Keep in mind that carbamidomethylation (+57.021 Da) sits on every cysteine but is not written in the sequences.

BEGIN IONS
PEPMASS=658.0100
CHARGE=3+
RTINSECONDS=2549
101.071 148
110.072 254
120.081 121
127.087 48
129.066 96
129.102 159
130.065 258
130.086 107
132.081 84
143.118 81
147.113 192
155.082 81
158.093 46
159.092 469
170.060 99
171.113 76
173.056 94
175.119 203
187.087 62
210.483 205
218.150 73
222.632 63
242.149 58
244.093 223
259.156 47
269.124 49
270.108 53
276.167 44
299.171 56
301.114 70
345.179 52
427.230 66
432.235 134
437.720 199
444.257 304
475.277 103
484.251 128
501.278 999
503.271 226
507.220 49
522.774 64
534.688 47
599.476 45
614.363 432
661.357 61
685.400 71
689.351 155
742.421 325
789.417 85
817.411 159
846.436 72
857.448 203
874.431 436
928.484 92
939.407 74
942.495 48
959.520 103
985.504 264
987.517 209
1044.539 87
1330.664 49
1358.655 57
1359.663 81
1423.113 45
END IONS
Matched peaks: [(501.28, "y5"), (159.09, "Imm-W"), (874.43, "b7"), (614.36, "y6"), (742.42, "y8"), (444.26, "y4"), (985.50, "y11"), (503.27, "b4"), (244.09, "int GAD"), (987.52, "b8"), (175.12, "y1"), (857.45, "y9"), (437.72, "b7++"), (817.41, "b6"), (689.35, "b5"), (101.07, "Imm-Q"), (432.24, "b3"), (484.25, "y5-NH3"), (120.08, "Imm-F"), (959.52, "a8"), (475.28, "a4"), (129.07, "int GA"), (173.06, "int DG"), (928.48, "y10"), (1044.54, "b9"), (789.42, "a6"), (143.12, "int GL-CO"), (1359.66, "b13 M+1"), (155.08, "int GP"), (171.11, "int GL"), (846.44, "a7"), (685.40, "y7"), (301.11, "int GADG"), (427.23, "y4-NH3"), (522.77, "b9++"), (222.63, "y4++"), (661.36, "a5"), (242.15, "int LGA"), (1358.66, "b13"), (299.17, "y6-NH3++"), (345.18, "b5++"), (1330.66, "a13"), (127.09, "int GP-CO"), (158.09, "y1-NH3"), (276.17, "y2")]
Candidates:
1. RFQAWQGLGADGAIGPATR (confidence 99%)
Modified residues: none
Elemental formula: C87H134N28O25
Theoretical neutral mass: 1971.0075 Da
Mass error: +0.3 ppm
Matched intensity: 79%
Cleavages seen: 15 of 18
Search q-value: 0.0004
Protein match: Probable L,D-transpeptidase YcbB (ycbB, P22525)
Organism: Escherichia coli
Precursor neutral mass: 1971.008 Da
Order taken from the database: R1-Q3, P16-A17

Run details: The sample derives from Escherichia coli. The sample: strain: K-12 BW25113; material: cell lysate (soluble high molecular weight proteome); treatment: crosslinked with disuccinimidyl suberate; extract: SEC fractions pooled, SCX and hSAX fractionation; fraction: SCX 18, hSAX 10. Digestion enzyme: trypsin. For these measurements the instrument was Q Exactive.